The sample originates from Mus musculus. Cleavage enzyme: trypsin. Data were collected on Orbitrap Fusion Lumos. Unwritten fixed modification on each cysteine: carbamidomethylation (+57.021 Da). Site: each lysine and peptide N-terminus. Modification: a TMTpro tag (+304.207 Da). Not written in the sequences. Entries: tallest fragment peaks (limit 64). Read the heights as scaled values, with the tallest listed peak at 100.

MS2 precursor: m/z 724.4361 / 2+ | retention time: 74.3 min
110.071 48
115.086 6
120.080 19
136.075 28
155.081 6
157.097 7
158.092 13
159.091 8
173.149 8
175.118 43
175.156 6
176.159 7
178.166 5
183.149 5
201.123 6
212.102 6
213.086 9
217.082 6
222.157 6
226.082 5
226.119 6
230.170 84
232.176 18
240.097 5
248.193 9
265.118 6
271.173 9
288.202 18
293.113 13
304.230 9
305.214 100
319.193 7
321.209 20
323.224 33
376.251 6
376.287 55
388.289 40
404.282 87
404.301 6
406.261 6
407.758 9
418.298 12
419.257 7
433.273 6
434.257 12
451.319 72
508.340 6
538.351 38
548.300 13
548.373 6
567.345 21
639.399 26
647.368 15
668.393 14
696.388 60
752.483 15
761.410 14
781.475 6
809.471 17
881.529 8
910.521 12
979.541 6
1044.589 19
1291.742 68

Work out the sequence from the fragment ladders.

The uncharged mass of the precursor at m/z 724.4361 (2+) is 1446.858 Da.

Take water plus a proton (19.018) as the start and read the y series from the C-terminus:
y1 451.319: +432.301 = K(+304.21)
y2 538.351: +87.032 = S
y3 639.399: +101.048 = T
y4 752.483: +113.084 = L/I
y5 881.529: +129.046 = E
y6 1044.589: +163.060 = Y
Delta mass, final y ion to intact peptide (MH+): 403.28 = V with the terminal +304.21

b ladder (N-terminus first), start = proton (1.007):
b1 404.282: +403.275 = V with the terminal +304.21
b2 567.345: +163.063 = Y
b3 696.388: +129.043 = E
b4 809.471: +113.083 = L/I
b5 910.521: +101.050 = T
Last b ion to whole peptide (MH+, less water): 519.33 = a gap that fits K(+304.21) + S (order open)

matched_peptide = VYELTSK; calculated_mass = 1446.858 Da. Caveat: nothing in these steps tells L from I.

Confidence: almost certain, 99%
Fragment annotation: 451.319 y1; 538.351 y2; 639.399 y3; 752.483 y4; 881.529 y5; 1044.589 y6; 404.282 b1; 567.345 b2; 696.388 b3; 809.471 b4; 910.521 b5; 979.541 b6-H2O; 376.287 a1; 668.393 a3; 781.475 a4; 136.075 Y immonium; 305.214 tag ion